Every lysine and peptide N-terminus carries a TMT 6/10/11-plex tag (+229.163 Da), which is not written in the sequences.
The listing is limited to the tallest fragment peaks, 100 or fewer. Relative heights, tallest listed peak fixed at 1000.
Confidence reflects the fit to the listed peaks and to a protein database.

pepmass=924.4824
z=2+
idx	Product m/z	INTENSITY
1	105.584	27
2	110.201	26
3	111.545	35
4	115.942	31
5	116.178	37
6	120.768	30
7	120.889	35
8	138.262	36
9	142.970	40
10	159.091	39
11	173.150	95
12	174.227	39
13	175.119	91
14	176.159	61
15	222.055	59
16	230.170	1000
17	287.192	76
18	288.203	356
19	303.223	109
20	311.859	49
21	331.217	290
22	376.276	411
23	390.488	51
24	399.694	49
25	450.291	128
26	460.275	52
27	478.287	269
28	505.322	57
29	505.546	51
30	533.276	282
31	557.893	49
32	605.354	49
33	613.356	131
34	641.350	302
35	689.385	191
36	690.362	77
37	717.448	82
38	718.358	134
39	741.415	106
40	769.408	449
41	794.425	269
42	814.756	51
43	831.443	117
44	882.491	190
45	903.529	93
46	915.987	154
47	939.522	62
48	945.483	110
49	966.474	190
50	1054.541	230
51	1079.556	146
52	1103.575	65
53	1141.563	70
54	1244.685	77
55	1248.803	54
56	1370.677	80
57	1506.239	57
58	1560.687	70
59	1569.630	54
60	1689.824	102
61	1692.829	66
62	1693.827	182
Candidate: TFYQIGDSW(+15.99)EK
Chance of being right: 0.90
Formula: C80[13C]8H128N16[15N]2O25 | Precursor mass error: -0.3 ppm | Explained intensity: 61% | Bonds covered: 10 of 10 | Observed mass: 1846.950 Da | Residues the ladder does not order: none
Interpreted peaks:
376.276,y1
505.322,y2
794.425,y4
966.474,y6
1079.556,y7
1370.677,y9
331.217,b1
478.287,b2
641.350,b3
769.408,b4
882.491,b5
939.522,b6
1054.541,b7
1141.563,b8
689.385,y3-H2O
690.362,y3-NH3
460.275,b2-H2O
303.223,a1
450.291,a2
613.356,a3
741.415,a4
159.091,immonium W
230.170,whole tag

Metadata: The origin of the sample is Canis lupus familiaris. The protein sample was treated with trypsin for digestion. Acquisition was done on Orbitrap Fusion Lumos.